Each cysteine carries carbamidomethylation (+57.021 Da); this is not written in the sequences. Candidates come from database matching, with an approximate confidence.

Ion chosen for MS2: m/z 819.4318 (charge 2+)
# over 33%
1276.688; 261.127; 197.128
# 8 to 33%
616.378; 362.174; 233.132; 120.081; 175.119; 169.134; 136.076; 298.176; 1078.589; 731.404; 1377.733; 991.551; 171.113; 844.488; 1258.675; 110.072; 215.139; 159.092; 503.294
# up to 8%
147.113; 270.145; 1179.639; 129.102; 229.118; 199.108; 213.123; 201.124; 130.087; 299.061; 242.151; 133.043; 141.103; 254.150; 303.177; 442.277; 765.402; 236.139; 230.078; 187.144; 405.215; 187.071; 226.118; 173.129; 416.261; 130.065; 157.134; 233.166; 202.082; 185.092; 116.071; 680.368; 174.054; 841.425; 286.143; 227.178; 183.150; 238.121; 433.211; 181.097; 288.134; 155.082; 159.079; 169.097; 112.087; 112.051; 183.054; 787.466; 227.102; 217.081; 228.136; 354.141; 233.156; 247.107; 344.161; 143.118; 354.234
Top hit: M[Oxidation]LTPTSFIDLSLQR
How sure: 0.99
Molecular formula: C72H120N18O23S
Matched intensity: 78%
Bond coverage: 12 of 13
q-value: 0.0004
Measured neutral mass: 1636.849 Da
Order not fixed by the main ion series: M1-L2
Fragment ions: y1 (175.12); y2 (303.18); y3 (416.26); y4 (503.29); y5 (616.38); y6 (731.40); y7 (844.49); y8 (991.55); y9 (1078.59); y10 (1179.64); y11 (1276.69); y12 (1377.73); b2 (261.13); b3 (362.17); y11-H2O (1258.68); y12-H2O^2 (680.37); b2-CH4SO (197.13); b3-CH4SO (298.18); b3-H2O (344.16); a2 (233.13); internal TP-CO (171.11); internal LS-CO (173.13); internal TP-H2O (181.10); internal LT-CO (187.14); internal TP (199.11); internal LS (201.12); internal LT (215.14); internal ID (229.12); internal LQ (242.15); internal PTSF (433.21); imm(R-NH3) (112.09); imm(F) (120.08)

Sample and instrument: Species in the dataset: Spodoptera frugiperda and Trichoplusia ni. Experimental condition: strain: Sf21; material: cells; extract: tryptic peptides, high pH reversed-phase prefractionated; method: MaxQuant Andromeda peak list, HCD FTMS. For digestion, trypsin was used. Multiply charged fragments may be listed at their singly charged m/z, since the data were charge-deconvoluted.